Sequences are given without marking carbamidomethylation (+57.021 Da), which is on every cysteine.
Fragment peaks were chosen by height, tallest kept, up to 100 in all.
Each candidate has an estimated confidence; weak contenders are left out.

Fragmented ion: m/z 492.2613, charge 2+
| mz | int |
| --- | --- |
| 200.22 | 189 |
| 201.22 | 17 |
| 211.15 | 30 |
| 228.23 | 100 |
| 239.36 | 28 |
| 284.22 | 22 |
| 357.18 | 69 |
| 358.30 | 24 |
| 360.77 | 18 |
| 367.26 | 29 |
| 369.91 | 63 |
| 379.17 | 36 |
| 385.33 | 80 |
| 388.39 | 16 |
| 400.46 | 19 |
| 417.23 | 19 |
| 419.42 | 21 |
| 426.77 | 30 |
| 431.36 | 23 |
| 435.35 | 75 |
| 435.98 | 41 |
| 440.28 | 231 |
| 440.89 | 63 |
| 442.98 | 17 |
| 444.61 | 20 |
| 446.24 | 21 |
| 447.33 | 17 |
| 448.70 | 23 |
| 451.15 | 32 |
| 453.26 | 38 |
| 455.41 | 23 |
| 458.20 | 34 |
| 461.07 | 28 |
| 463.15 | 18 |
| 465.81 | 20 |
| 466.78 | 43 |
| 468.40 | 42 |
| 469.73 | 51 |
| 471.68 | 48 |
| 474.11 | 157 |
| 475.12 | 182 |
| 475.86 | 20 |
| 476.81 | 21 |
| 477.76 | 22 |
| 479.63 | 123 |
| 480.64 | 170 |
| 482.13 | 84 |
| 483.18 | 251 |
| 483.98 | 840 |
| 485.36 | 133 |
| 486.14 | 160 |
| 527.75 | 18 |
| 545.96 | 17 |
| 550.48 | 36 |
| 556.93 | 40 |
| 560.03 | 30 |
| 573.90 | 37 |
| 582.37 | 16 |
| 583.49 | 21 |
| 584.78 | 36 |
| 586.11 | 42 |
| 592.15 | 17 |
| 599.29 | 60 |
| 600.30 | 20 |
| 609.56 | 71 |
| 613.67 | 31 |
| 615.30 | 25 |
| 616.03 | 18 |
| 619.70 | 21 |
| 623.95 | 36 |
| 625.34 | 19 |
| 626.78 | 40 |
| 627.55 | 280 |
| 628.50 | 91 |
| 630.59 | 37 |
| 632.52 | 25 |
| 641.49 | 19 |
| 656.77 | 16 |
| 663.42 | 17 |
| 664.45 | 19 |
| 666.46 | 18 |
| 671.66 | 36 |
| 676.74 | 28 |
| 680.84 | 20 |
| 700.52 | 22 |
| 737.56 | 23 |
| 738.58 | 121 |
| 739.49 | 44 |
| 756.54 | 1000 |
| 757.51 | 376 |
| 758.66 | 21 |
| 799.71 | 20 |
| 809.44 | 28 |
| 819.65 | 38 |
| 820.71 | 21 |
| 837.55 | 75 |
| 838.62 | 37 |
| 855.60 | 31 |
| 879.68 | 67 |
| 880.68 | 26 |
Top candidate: NLEEITHK
Certainty: secure
Mods: none | Error: -0.3 ppm | Bond coverage: 6 of 7 | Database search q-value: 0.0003 | Precursor neutral mass: 982.508 Da | Order not fixed by the main ion series: N1-L2
Explained peaks:
200.22 a2
211.15 b2-NH3
228.23 b2
284.22 y2
357.18 b3
358.30 b3 M+1
385.33 y3
468.40 b4-H2O
483.18 prec-H2O++
486.14 b4
599.29 b5
600.30 b5 M+1
627.55 y5
628.50 y5 M+1
700.52 b6
738.58 y6-H2O
756.54 y6
757.51 y6 M+1
837.55 b7
838.62 b7 M+1

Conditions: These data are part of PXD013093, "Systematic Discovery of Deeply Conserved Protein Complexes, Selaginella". Organism of origin: Selaginella moellendorffii. The digesting enzyme was trypsin. The mass spectrometer was Orbitrap Fusion Lumos. Fragment masses are of low resolution, good to about 0.5 m/z.